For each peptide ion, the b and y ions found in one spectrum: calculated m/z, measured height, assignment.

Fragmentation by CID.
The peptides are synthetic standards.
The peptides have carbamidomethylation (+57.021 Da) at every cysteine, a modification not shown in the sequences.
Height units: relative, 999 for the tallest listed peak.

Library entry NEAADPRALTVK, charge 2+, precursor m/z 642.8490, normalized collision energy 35
784.50 <999> (y7+)
501.19 <300> (b5+)
521.31 <210> (y10++)
315.13 <150> (b3+)
244.09 <140> (b2+)
392.76 <140> (y7++)
1138.59 <80> (b11+)
1041.61 <70> (y10+)
970.57 <50> (y9+)
386.17 <40> (b4+)
469.74 <40> (b9++)
899.53 <40> (y8+)
1039.52 <40> (b10+)
585.83 <30> (y11++)
938.47 <30> (b9+)
347.23 <20> (y3+)
520.26 <20> (b10++)
598.25 <20> (b6+)
754.35 <20> (b7+)
246.18 <10> (y2+)
569.80 <10> (b11++)

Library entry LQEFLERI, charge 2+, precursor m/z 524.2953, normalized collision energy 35
806.44 <999> (y6+)
458.75 <420> (b7++)
242.15 <390> (b2+)
677.40 <340> (y5+)
417.25 <180> (y3+)
371.19 <160> (b3+)
530.33 <130> (y4+)
467.75 <110> (y7++)
288.20 <100> (y2+)
631.34 <50> (b5+)
760.39 <30> (b6+)
916.49 <30> (b7+)
934.50 <20> (y7+)

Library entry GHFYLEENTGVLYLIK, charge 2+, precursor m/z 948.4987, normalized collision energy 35
1278.69 <999> (y11+)
1149.65 <641> (y10+)
1391.78 <584> (y12+)
876.39 <565> (b7+)
1554.84 <528> (y13+)
1020.61 <509> (y9+)
747.35 <490> (b6+)
618.30 <452> (b5+)
1701.91 <434> (y14+)
805.52 <396> (y7+)
1360.65 <377> (b12+)
649.43 <358> (y5+)
1247.57 <358> (b11+)
342.16 <339> (b3+)
536.34 <302> (y4+)
748.50 <302> (y6+)
1523.72 <302> (b13+)
906.57 <245> (y8+)
1091.48 <245> (b9+)
505.22 <226> (b4+)
373.28 <189> (y3+)
818.90 <189> (b14++)
990.43 <189> (b8+)
1636.80 <151> (b14+)
762.36 <94> (b13++)
919.99 <94> (y15++)
875.45 <75> (b15++)
1148.50 <75> (b10+)
1749.88 <75> (b15+)
851.46 <57> (y14++)
696.39 <19> (y12++)

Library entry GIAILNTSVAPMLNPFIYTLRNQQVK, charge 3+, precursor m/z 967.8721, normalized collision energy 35
1017.05 <999> (y17++)
981.54 <709> (y16++)
1066.59 <420> (y18++)
1110.10 <390> (y19++)
1217.65 <380> (y21++)
1274.19 <230> (y22++)
1160.63 <200> (y20++)
940.55 <130> (b10+)
753.92 <70> (y12++)
869.51 <50> (b9+)
355.23 <40> (b4+)
810.95 <40> (y13++)
468.32 <30> (b5+)
683.41 <30> (b7+)
770.44 <30> (b8+)
582.36 <20> (b6+)
867.49 <20> (y14++)
933.01 <20> (y15++)
1149.64 <20> (y9+)
885.53 <10> (y7+)
1506.84 <10> (y12+)

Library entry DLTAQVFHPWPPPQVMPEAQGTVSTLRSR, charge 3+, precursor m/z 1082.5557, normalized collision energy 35
1167.60 <999> (y21++)
1026.04 <559> (y19++)
1236.13 <190> (y22++)
1309.67 <190> (y23++)
912.46 <150> (b8+)
652.85 <130> (y12++)
1195.59 <110> (b10+)
977.51 <100> (y18++)
1359.20 <80> (y24++)
701.38 <50> (y13++)
818.48 <50> (y7+)
1304.69 <50> (y12+)
1009.51 <40> (b9+)
1071.53 <40> (b19++)
1175.65 <40> (y11+)
628.33 <30> (b6+)
766.90 <30> (y14++)
775.40 <30> (b7+)
1414.71 <30> (b26++)
588.33 <20> (y11++)
816.43 <20> (y15++)
928.99 <20> (y17++)
976.55 <20> (y9+)
1119.08 <20> (y20++)
529.26 <10> (b5+)
857.44 <10> (b15++)
880.46 <10> (y16++)
1292.64 <10> (b11+)
1401.74 <10> (y13+)
1486.75 <10> (b13+)
1536.27 <10> (b28++)

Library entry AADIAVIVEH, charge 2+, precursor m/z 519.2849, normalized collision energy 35
497.27 <999> (y4+)
667.38 <584> (y6+)
596.34 <500> (y5+)
442.23 <393> (b5+)
654.38 <393> (b7+)
384.19 <361> (y3+)
541.30 <330> (b6+)
483.77 <223> (y9++)
371.19 <213> (b4+)
882.49 <181> (b9+)
895.49 <181> (y8+)
448.25 <149> (y8++)
258.11 <128> (b3+)
156.08 <106> (y1+)
753.45 <96> (b8+)
780.46 <96> (y7+)
285.12 <85> (y2+)
298.67 <21> (y5++)
334.19 <11> (y6++)

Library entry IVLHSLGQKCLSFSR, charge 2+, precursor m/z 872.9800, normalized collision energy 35
766.90 <999> (y13++)
710.36 <898> (y12++)
1082.54 <887> (y9+)
1282.66 <786> (y11+)
1195.63 <438> (y10+)
769.37 <382> (y6+)
897.46 <247> (y7+)
641.83 <213> (y11++)
550.33 <180> (b5+)
496.25 <168> (y4+)
663.42 <168> (b6+)
848.50 <168> (b8+)
1025.52 <157> (y8+)
816.44 <146> (y14++)
1419.72 <146> (y12+)
463.30 <135> (b4+)
976.59 <135> (b9+)
609.34 <112> (y5+)
1249.71 <112> (b11+)
720.44 <90> (b7+)
409.22 <56> (y3+)
1336.74 <45> (b12+)
1532.80 <45> (y13+)
1570.84 <45> (b14+)
262.15 <22> (y2+)
742.41 <22> (b13++)
1483.81 <22> (b13+)
598.32 <11> (y10++)
1136.62 <11> (b10+)

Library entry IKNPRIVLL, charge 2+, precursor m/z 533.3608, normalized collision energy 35
824.54 <999> (y7+)
467.81 <759> (b8++)
710.49 <490> (y6+)
476.82 <380> (y8++)
242.19 <200> (b2+)
356.23 <190> (b3+)
821.54 <180> (b7+)
411.27 <140> (b7++)
245.19 <80> (y2+)
934.62 <70> (b8+)
722.47 <40> (b6+)
609.38 <20> (b5+)
613.44 <20> (y5+)
952.63 <10> (y8+)

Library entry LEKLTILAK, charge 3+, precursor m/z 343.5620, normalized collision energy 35
331.23 <999> (y3+)
458.30 <547> (y8++)
393.78 <321> (y7++)
444.32 <262> (y4+)
218.15 <190> (y2+)
585.36 <155> (b5+)
243.13 <131> (b2+)
147.11 <119> (y1+)
222.66 <119> (y4++)
293.18 <107> (b5++)
166.12 <83> (y3++)
349.73 <71> (b6++)
698.44 <71> (b6+)
406.27 <59> (b7++)
273.19 <48> (y5++)
329.73 <48> (y6++)
484.31 <48> (b4+)
545.37 <48> (y5+)
371.23 <36> (b3+)
441.79 <36> (b8++)
658.45 <36> (y6+)
242.66 <24> (b4++)
186.12 <12> (b3++)

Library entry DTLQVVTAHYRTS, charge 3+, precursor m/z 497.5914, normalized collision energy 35
637.85 <999> (y11++)
517.27 <829> (y9++)
581.30 <809> (y10++)
467.74 <280> (y8++)
418.21 <240> (y7++)
217.08 <140> (b2+)
458.22 <90> (b4+)
557.29 <60> (b5+)
656.36 <60> (b6+)
693.36 <60> (b12++)
688.37 <40> (y12++)
330.17 <30> (b3+)
367.68 <30> (y6++)
483.26 <30> (b9++)
332.16 <20> (y5++)
363.20 <20> (y3+)
526.26 <20> (y4+)
663.32 <10> (y5+)
828.45 <10> (b8+)

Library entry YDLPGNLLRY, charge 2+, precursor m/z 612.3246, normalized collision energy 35
832.47 <999> (y7+)
521.79 <609> (b9++)
473.28 <310> (y8++)
392.18 <270> (b3+)
279.10 <240> (b2+)
416.74 <220> (y7++)
1042.57 <160> (b9+)
338.18 <130> (y2+)
451.27 <110> (y3+)
945.55 <70> (y8+)
182.08 <60> (y1+)
735.41 <60> (y6+)
564.35 <40> (y4+)
886.47 <40> (b8+)
489.23 <30> (b4+)
530.79 <30> (y9++)
339.70 <20> (y5++)
660.30 <20> (b6+)
678.39 <20> (y5+)
773.38 <20> (b7+)
546.26 <10> (b5+)
1060.58 <10> (y9+)